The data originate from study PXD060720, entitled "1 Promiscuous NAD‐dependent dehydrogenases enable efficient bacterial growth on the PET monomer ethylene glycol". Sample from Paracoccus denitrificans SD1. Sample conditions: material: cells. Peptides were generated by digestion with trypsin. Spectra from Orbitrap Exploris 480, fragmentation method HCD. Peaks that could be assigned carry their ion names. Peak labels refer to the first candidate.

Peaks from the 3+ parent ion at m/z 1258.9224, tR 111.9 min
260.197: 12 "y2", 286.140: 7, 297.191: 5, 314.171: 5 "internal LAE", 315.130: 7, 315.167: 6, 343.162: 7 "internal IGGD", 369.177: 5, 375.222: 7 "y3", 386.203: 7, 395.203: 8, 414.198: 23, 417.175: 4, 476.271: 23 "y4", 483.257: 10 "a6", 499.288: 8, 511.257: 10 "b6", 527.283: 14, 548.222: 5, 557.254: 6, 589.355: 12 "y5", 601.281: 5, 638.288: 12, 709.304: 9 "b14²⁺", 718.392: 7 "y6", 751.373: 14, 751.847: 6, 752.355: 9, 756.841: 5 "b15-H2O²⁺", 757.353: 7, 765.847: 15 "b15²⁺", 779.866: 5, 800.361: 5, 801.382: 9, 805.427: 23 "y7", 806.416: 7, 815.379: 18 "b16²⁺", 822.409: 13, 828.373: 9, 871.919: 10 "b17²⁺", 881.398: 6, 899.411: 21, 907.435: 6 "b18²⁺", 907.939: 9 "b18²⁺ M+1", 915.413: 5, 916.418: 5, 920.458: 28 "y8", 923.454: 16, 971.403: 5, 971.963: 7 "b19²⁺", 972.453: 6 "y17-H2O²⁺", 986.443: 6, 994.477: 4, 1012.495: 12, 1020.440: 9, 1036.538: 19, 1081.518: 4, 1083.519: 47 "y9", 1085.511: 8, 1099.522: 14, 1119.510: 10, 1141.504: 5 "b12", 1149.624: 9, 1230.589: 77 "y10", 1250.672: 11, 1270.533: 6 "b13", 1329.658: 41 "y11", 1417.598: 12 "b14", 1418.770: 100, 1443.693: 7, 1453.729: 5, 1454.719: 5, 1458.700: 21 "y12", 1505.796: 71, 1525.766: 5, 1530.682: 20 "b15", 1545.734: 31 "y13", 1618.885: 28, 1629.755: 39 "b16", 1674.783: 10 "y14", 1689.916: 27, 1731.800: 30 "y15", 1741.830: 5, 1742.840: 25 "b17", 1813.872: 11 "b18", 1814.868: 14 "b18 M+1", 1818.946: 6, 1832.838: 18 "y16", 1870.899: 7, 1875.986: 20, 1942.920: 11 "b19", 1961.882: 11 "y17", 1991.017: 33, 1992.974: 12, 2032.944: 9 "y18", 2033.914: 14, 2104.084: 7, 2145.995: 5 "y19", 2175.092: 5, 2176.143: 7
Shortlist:
* ADGGPIGGDYTHEFLVLAETGESEVFYDSEITDLK (0.99)
Mods: none
Bond coverage: 23 of 34
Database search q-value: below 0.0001
Protein match: Proline--tRNA ligase (proS, A1B1L0)
Taxon: Paracoccus denitrificans
Precursor neutral mass: 3773.745 Da
Order not fixed by the main ion series: A1-I6, G7-H12, L34-K35